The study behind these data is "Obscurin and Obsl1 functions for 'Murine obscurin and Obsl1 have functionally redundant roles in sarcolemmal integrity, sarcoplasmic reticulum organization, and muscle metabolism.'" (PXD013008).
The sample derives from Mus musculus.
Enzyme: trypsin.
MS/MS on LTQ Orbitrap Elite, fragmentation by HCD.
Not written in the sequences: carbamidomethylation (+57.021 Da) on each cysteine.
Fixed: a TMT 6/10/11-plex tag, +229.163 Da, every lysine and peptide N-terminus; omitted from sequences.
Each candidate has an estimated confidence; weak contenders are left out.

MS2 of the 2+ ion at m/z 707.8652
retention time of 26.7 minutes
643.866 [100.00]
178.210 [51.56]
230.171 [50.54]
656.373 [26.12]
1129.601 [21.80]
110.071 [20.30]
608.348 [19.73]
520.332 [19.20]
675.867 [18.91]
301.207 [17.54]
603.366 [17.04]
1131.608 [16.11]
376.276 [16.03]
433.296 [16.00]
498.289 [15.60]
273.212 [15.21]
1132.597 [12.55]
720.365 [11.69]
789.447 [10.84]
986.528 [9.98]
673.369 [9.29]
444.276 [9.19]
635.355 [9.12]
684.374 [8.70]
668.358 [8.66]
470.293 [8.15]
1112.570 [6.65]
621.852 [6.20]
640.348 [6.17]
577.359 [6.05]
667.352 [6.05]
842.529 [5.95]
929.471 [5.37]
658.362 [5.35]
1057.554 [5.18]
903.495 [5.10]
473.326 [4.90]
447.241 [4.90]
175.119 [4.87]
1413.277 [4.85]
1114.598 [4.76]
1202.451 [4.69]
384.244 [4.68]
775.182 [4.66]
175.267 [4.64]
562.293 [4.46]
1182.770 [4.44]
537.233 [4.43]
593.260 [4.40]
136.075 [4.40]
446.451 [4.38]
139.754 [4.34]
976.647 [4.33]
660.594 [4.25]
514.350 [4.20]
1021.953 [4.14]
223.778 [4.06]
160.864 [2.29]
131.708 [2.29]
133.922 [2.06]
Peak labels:
whole tag 230.171
a1 273.212
b1 301.207
y1 376.276
b2-CH4SO 384.244
y2 433.296
b3-CH4SO 498.289
y3 520.332
b3 562.293
y4-CH4SO 603.366
y4 667.352
precursor-CH4SO^2+ 675.867
y5-CH4SO 789.447
Candidate: AM[Oxidation]NWM[Oxidation]SGK
Certainty: 90%
Molecular formula: C55[13C]8H101N13[15N]2O17S2; Error: +0.6 ppm; Explained intensity: 30%; Bond coverage: 6 of 7; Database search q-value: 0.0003; Source protein: ATP-dependent 6-phosphofructokinase, muscle type (Pfkm, P47857); Organism: Mus musculus